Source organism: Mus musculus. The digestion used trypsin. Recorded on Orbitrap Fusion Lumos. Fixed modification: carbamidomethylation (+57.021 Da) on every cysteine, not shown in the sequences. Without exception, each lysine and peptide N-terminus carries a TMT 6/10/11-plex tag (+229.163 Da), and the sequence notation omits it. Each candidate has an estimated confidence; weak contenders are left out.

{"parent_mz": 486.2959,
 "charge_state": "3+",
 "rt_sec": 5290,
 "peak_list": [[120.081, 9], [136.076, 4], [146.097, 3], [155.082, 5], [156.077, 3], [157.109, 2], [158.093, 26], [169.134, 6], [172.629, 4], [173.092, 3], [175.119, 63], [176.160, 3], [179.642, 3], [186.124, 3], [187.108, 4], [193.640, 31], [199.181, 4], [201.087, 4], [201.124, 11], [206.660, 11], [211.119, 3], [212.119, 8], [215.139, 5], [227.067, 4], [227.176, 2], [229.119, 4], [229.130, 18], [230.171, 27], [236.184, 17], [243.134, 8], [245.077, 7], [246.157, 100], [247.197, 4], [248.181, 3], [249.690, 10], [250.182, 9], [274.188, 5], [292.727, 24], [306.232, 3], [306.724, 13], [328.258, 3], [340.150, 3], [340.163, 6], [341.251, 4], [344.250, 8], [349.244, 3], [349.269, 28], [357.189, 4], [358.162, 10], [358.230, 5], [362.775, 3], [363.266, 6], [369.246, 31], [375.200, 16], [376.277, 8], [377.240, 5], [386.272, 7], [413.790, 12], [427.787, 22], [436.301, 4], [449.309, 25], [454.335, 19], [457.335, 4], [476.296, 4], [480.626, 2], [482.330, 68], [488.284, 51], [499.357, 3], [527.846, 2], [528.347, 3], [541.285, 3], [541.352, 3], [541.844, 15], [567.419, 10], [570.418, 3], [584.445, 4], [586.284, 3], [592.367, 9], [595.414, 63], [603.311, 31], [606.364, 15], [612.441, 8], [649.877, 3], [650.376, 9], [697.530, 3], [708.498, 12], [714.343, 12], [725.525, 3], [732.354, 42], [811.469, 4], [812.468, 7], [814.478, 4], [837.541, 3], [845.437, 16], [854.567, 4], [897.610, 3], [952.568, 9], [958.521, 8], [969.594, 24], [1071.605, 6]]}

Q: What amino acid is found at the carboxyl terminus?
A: Arginine [R].

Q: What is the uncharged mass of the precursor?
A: Subtract 1.00728 from the m/z and multiply the result by 3: 1455.866 Da.

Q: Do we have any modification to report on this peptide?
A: No modification to report.

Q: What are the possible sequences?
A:
  RLLIEDLEAR (99%)

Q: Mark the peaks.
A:
| m/z | ion |
|---|---|
| 246.157 | y2 |
| 482.330 | b2-NH3 |
| 595.414 | b3-NH3 |
| 175.119 | y1 |
| 488.284 | y4 |
| 732.354 | y6 |
| 603.311 | y5 |
| 193.640 | b1 2+ |
| 230.171 | cleaved tag |
| 158.093 | y1-NH3 |
| 969.594 | b6 |
| 427.787 | b5 2+ |
| 229.130 | y2-NH3 |
| 845.437 | y7 |
| 375.200 | y3 |
| 606.364 | b8 2+ |
| 541.844 | b7 2+ |
| 306.724 | b3 2+ |
| 708.498 | b4-NH3 |
| 714.343 | y6-H2O |
| 201.124 | int. DL-CO |
| 358.162 | int. IED |
| 250.182 | b2 2+ |
| 952.568 | b6-NH3 |
| 958.521 | y8 |
| 612.441 | b3 |
| 243.134 | int. IE |
| 245.077 | int. ED |
| 386.272 | b1 |
| 363.266 | b4 2+ |
| 1071.605 | y9 |
| 215.139 | int. IE-CO |
| 199.181 | int. LL-CO |
| 229.119 | int. DL |
| 227.067 | int. ED-H2O |
| 584.445 | a3 |
| 854.567 | b5 |
| 201.087 | int. EA |
| 357.189 | y3-H2O |
| 476.296 | b6-H2O 2+ |
| 340.150 | int. IED-H2O |
| 499.357 | b2 |
| 173.092 | int. EA-CO |
| 586.284 | y5-NH3 |
| 725.525 | b4 |
| 837.541 | b5-NH3 |
| 697.530 | a4 |
| 227.176 | int. LL |
| 157.109 | y1-H2O |

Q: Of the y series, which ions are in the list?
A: y1, y2, y3, y4, y5, y6, y7, y8 and y9.

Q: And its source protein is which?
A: NADH dehydrogenase [ubiquinone] 1 alpha subcomplex subunit 13 (Ndufa13, Q9ERS2), residues 59 to 68.